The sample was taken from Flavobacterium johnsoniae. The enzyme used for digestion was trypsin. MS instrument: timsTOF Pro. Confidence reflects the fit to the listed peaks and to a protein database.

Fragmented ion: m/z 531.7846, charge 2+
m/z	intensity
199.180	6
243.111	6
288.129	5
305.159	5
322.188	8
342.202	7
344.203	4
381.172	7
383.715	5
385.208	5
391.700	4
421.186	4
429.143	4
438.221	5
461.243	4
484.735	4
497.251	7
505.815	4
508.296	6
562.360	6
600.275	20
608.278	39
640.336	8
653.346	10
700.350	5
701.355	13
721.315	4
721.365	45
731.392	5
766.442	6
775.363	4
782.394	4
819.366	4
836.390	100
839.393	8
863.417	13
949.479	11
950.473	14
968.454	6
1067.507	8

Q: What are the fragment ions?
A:
199.180  a(2)+
305.159  y(2)-NH3+
322.188  y(2)+
342.202  b(3)+
608.278  y(5)+
721.365  y(6)+
819.366  y(7)-NH3+
836.390  y(7)+
949.479  y(8)+

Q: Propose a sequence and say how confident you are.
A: IIDLGNDFR
Confidence: 99%